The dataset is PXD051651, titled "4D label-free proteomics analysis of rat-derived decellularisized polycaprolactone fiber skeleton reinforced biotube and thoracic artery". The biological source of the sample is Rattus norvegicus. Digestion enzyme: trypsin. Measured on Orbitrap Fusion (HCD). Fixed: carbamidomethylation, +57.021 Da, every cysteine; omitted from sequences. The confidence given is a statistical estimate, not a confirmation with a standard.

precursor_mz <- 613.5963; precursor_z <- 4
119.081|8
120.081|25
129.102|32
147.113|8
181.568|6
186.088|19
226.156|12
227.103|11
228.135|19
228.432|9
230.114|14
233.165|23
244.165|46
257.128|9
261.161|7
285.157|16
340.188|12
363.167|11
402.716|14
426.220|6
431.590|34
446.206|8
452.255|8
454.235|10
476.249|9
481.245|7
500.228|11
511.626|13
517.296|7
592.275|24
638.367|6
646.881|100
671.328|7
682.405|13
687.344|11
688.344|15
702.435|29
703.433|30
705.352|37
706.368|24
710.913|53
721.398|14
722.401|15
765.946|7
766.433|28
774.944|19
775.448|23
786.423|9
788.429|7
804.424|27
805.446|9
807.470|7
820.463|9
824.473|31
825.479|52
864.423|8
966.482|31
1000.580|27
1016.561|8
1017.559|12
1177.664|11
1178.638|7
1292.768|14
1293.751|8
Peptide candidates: {"TQSFQLVVQGAPELKPNEIKPK": "confident"}
Chemical formula: C111H183N29O33; Mass error: +1.1 ppm; Explained intensity: 64%; Backbone bonds with an ion: 11 of 21; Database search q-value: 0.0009; Protein match: Basal cell adhesion molecule (Bcam, Q9ESS6); Taxon: Rattus norvegicus; Measured neutral mass: 2450.356 Da
Interpreted peaks: 147.113 is y1+; 244.165 is y2+; 825.479 is y7+; 1292.768 is y11+; 646.881 is y11++; 431.590 is y11+++; 682.405 is y12++; 710.913 is y13++; 774.944 is y14++; 824.473 is y15++; 230.114 is b2+; 592.275 is b5+; 705.352 is b6+; 804.424 is b7+; 129.102 is y1-H2O+; 226.156 is y2-H2O+; 807.470 is y7-H2O+; 638.367 is y11-NH3++; 765.946 is y14-H2O++; 766.433 is y14-NH3++; 446.206 is b4-H2O+; 687.344 is b6-H2O+; 786.423 is b7-H2O+; 186.088 is internal QG; 227.103 is internal PE; 228.135 is internal VQ; 285.157 is internal VQG; 340.188 is internal PEL; 363.167 is internal QSF; 476.249 is internal SFQL; 120.081 is Imm-F; 775.448 is y14++ 13C